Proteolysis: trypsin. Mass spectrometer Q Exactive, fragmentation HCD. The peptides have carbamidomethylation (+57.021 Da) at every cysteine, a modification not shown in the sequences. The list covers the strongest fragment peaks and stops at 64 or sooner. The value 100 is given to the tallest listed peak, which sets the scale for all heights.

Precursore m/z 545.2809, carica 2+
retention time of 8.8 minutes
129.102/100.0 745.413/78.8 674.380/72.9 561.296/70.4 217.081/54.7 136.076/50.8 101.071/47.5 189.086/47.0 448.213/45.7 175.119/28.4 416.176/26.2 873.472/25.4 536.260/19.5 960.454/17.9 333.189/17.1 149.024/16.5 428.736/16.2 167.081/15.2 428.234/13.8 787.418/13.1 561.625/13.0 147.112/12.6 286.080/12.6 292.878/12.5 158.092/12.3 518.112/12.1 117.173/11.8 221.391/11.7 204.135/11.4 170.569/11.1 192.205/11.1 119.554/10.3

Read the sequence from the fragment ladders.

Precursor (2+) at m/z 545.2809: neutral mass 1088.547 Da.

y-ion series, C-terminus onward, starting at 19.018 (water plus a proton):
y1 175.119: +156.101 = R
y3 333.189: +158.070 = a gap, perhaps A + S, or G + T
y4 448.213: +115.024 = D
y5 561.296: +113.083 = L/I
y6 674.380: +113.084 = L/I
y7 745.413: +71.033 = A
y8 873.472: +128.059 = Q
End of the y ladder to MH+: 216.08 = a gap, perhaps D + T, or E + S

The b series is read from the N-terminus and starts from a proton (1.007):
b2 217.081: +216.074 = a gap, perhaps D + T, or E + S
b4 416.176: +199.095 = a gap, perhaps A + Q

What the steps support is [216.074 Da]QALLD[158.070 Da]R; they leave the rest open. Any L could be I.

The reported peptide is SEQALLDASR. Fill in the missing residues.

SE accounts for the 216.074 gap (calc. 216.075).
AS accounts for the 158.070 gap (calc. 158.069).
Total: 1088.546 Da calculated, 1088.547 Da from the precursor.

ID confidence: 99%
Peak identities: 101.071 (Imm-Q) | 158.092 (y(1)-NH3) | 175.119 (y(1)) | 189.086 (a(2)) | 217.081 (b(2)) | 333.189 (y(3)) | 416.176 (b(4)) | 428.234 (y(8)-H2O++) | 448.213 (y(4)) | 561.296 (y(5)) | 674.380 (y(6)) | 745.413 (y(7)) | 873.472 (y(8))